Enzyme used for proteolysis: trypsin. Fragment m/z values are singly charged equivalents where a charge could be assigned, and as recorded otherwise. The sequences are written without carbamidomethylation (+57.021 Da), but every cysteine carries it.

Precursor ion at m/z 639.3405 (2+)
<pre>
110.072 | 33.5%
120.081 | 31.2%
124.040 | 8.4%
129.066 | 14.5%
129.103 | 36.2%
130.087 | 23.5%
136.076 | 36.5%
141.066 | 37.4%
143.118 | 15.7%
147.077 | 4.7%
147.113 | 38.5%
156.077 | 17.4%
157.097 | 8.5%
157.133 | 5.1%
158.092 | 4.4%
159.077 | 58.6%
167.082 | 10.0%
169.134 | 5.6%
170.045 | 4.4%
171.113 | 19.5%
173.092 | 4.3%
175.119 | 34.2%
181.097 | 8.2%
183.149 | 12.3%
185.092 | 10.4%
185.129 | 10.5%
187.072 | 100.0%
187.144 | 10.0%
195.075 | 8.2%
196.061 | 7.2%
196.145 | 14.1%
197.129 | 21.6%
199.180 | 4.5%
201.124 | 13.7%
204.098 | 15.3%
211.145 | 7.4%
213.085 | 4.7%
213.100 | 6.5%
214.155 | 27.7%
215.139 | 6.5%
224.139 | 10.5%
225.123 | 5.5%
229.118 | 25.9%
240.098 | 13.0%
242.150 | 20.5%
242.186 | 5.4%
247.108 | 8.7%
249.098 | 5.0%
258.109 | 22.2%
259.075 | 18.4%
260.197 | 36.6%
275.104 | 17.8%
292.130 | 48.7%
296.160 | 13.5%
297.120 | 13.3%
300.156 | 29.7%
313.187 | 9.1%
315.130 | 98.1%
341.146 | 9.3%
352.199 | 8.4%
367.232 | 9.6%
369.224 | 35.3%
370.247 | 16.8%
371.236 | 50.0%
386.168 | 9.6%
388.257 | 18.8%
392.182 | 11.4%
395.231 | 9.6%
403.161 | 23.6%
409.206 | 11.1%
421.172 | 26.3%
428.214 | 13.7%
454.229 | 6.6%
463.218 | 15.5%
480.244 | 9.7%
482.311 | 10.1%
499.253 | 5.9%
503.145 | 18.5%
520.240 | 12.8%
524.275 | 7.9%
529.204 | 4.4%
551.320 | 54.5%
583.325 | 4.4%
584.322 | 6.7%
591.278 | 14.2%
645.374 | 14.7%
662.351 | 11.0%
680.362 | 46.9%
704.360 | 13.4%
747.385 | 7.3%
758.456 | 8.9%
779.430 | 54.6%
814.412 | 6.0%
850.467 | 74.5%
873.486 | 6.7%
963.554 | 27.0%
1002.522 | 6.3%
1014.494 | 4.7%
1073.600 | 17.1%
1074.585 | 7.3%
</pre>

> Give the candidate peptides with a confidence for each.
1. GEQLAVEYQIK [0.99]

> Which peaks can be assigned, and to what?
147.11 [y1+] | 260.20 [y2+] | 388.26 [y3+] | 551.32 [y4+] | 680.36 [y5+] | 779.43 [y6+] | 850.47 [y7+] | 963.55 [y8+] | 187.07 [b2+] | 315.13 [b3+] | 428.21 [b4+] | 499.25 [b5+] | 129.10 [y1-H2O+] | 130.09 [y1-NH3+] | 242.19 [y2-H2O+] | 370.25 [y3-H2O+] | 662.35 [y5-H2O+] | 1073.60 [y9-H2O+] | 1074.59 [y9-NH3+] | 297.12 [b3-H2O+] | 159.08 [a2+] | 143.12 [internal-AV-CO] | 157.13 [internal-LA-CO] | 171.11 [internal-AV] | 185.13 [internal-LA] | 201.12 [internal-VE-CO] | 214.16 [internal-QL-CO] | 229.12 [internal-VE] | 240.10 [internal-EQ-H2O] | 242.15 [internal-QL] | 258.11 [internal-EQ] | 292.13 [internal-YQ] | 300.16 [internal-AVE] | 313.19 [internal-QLA] | 392.18 [internal-VEY] | 403.16 [internal-EYQ-H2O] | 421.17 [internal-EYQ] | 463.22 [internal-AVEY] | 520.24 [internal-VEYQ] | 136.08 [Imm-Y]

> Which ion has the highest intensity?
The ion b2+ gives the peak at m/z 187.072; it corresponds to the first 2 residues (GE), charge 1+.